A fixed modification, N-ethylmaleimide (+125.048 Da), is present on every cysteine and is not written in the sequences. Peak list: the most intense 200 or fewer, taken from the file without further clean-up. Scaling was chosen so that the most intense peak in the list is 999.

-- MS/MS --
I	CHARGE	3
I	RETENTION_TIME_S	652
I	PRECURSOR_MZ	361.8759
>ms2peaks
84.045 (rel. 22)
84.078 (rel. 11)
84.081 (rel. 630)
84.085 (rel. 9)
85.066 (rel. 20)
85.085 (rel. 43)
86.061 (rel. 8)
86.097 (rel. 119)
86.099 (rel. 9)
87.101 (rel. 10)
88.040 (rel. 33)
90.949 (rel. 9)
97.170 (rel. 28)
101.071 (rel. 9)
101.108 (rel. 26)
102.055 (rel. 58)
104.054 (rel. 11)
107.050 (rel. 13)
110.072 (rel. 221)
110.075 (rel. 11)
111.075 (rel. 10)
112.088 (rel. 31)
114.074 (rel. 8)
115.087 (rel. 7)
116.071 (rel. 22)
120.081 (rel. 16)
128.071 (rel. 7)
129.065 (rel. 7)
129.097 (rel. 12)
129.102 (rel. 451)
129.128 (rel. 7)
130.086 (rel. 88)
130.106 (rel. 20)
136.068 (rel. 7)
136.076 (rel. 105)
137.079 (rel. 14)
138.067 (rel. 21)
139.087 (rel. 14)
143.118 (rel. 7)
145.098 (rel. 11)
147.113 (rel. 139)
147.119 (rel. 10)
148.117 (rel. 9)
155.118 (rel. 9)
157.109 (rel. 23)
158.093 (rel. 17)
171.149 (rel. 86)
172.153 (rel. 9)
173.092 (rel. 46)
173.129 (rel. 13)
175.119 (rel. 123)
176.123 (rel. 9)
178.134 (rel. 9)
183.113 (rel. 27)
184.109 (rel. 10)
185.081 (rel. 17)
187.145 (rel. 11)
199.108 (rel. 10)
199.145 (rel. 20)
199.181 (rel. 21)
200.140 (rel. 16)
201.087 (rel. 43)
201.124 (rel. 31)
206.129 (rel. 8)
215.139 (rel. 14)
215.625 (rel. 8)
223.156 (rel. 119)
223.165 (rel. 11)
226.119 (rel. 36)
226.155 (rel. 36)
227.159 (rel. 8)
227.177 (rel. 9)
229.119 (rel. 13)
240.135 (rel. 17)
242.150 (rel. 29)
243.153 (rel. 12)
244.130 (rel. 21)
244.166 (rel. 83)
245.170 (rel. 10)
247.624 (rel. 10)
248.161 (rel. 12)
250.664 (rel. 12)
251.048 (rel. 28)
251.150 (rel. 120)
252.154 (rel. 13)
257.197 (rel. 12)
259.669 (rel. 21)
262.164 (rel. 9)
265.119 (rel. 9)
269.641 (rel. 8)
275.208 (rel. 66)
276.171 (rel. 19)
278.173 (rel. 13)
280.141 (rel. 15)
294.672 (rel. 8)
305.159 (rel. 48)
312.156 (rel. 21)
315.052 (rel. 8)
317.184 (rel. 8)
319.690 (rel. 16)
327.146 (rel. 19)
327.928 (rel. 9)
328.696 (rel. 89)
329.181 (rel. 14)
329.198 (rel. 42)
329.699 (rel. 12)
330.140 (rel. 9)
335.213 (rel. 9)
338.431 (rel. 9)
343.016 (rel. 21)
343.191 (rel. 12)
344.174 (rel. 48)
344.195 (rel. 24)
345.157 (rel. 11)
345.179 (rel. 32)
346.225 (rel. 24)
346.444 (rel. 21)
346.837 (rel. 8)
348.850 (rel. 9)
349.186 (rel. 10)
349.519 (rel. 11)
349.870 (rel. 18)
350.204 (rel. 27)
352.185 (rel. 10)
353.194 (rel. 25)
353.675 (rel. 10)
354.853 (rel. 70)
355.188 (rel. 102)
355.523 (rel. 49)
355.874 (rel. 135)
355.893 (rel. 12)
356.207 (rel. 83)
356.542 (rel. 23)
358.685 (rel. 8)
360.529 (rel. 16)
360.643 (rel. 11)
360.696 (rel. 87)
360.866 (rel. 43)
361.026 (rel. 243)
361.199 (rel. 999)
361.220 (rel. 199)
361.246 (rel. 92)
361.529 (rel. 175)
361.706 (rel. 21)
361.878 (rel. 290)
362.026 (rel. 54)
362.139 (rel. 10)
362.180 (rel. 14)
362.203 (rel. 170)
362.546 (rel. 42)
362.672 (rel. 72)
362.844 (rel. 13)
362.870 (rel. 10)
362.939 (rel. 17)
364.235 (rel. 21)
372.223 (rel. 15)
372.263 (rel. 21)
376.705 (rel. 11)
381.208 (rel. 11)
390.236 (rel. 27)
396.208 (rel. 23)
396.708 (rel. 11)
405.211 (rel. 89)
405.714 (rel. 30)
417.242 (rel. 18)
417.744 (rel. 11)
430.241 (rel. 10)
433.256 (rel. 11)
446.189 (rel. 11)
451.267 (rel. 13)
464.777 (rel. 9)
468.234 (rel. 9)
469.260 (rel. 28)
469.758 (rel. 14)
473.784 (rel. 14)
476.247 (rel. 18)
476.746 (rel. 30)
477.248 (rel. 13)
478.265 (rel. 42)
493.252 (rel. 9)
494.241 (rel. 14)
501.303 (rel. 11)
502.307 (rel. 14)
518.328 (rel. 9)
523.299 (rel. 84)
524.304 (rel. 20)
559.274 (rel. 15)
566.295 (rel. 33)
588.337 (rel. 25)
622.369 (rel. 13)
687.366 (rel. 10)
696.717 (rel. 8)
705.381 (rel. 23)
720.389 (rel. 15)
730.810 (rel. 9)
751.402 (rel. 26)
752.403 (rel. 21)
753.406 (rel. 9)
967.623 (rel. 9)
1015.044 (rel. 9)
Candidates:
- HILSDKDKK [0.99]
PTMs: none
Share of listed intensity explained: 38%
Cleavages seen: 8 of 8
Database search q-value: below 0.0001
Source protein: RE59932p (Dmel\CG12121, Q9W366)
Residues: 526-534
Species: Drosophila melanogaster
Residues the ladder does not order: none
Annotated peaks: 84.081 (imm. K-NH3), 85.085 (imm. K-NH3 iso1), 86.097 (imm. L/I), 87.101 (imm. L/I iso1), 88.040 (imm. D), 101.108 (imm. K), 110.072 (imm. H), 111.075 (imm. H iso1), 129.102 (y1-H2O), 130.086 (y1-NH3), 130.106 (y1-H2O iso1), 147.113 (y1), 148.117 (y1 iso1), 223.156 (a2), 250.664 (y4-H2O(2+)), 251.150 (b2), 252.154 (b2 iso1), 257.197 (y2-H2O), 259.669 (y4(2+)), 275.208 (y2), 317.184 (y5(2+)), 346.225 (b3-H2O), 352.185 (y6-NH3(2+)), 355.874 (precursor-H2O(3+)), 356.207 (precursor-H2O(3+) iso1), 356.542 (precursor-H2O(3+) iso2), 361.878 (precursor(3+)), 364.235 (b3), 372.223 (y3-H2O), 390.236 (y3), 396.208 (b7-H2O(2+)), 396.708 (b7-H2O(2+) iso1), 405.211 (b7(2+)), 405.714 (b7(2+) iso1), 417.242 (y7(2+)), 417.744 (y7(2+) iso1), 433.256 (b4-H2O), 446.189 (int. SDKD), 451.267 (b4), 464.777 (y8-H2O(2+)), 469.260 (b8(2+)), 469.758 (b8(2+) iso1), 473.784 (y8(2+)), 501.303 (y4-NH3), 518.328 (y4), 566.295 (b5), 720.389 (y6)
Apparently also in the isolation window: KAEYSEKPK (3+), giving 200.140 (b2), 244.166 (y2), 329.181 (b3), 372.263 (y3), 588.337 (y5), 751.402 (y6)

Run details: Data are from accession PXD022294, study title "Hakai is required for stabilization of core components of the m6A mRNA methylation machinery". The analysed material came from Drosophila melanogaster. Sample conditions: strain: S2R+; material: cells; genotype: control knockdown (lacZ dsRNA). Digestion protease: trypsin. Instrument = Q Exactive Plus; fragmentation = HCD.